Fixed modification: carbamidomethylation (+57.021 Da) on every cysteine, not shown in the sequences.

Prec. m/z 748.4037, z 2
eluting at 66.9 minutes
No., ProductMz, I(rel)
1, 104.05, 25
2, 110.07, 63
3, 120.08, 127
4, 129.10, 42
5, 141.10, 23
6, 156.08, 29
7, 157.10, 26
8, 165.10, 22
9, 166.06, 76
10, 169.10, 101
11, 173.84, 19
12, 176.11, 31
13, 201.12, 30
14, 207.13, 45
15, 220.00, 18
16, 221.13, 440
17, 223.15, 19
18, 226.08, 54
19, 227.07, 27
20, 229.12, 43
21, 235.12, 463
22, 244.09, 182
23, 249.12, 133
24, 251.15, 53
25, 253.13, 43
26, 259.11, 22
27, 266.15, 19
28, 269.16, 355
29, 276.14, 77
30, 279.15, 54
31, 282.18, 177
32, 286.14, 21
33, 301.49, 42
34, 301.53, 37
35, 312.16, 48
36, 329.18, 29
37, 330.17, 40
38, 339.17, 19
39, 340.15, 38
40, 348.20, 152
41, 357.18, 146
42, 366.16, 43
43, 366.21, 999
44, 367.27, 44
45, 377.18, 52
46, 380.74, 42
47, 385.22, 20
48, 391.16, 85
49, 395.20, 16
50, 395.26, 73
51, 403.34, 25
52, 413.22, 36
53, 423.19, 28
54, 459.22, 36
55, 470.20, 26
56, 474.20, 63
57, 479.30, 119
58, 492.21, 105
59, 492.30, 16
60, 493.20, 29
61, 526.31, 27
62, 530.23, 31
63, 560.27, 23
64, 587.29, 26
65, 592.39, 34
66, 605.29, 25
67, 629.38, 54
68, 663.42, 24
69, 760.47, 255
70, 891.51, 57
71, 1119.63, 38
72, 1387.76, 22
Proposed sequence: TFQDLMPAILPHL (confident)
PTMs: none
Chemical formula: C70H110N16O18S
Mass error: +1.6 ppm
Bonds covered: 10 of 12
Species: Streptomyces peucetius
Precursor neutral mass: 1494.793 Da
Residues the ladder does not order: T1-F2, H12-L13
Fragment annotation: 269.16 is y2, 366.21 is y3, 479.30 is y4, 592.39 is y5, 663.42 is y6, 760.47 is y7, 380.74 is y7++, 891.51 is y8, 1119.63 is y10, 249.12 is b2, 377.18 is b3, 492.21 is b4, 605.29 is b5, 251.15 is y2-H2O, 348.20 is y3-H2O, 474.20 is b4-H2O, 587.29 is b5-H2O, 221.13 is a2, 141.10 is int PA-CO, 169.10 is int PA, 201.12 is int DL-CO, 207.13 is int PH-CO, 229.12 is int DL, 235.12 is int PH, 244.09 is int QD, 276.14 is int FQ, 282.18 is int PAI, 357.18 is int QDL, 391.16 is int FQD, 395.26 is int PAIL, 413.22 is int LMPA, 629.38 is int PAILPH, 104.05 is imm. M, 110.07 is imm. H, 120.08 is imm. F

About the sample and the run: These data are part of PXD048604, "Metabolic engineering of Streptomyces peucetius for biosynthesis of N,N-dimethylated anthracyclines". This one is from Streptomyces peucetius subsp. caesius. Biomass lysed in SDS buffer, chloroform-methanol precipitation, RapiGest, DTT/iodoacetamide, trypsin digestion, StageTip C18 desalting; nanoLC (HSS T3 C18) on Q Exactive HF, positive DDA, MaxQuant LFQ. Digestion protease: trypsin. Recorded with HCD fragmentation (instrument: Q Exactive HF).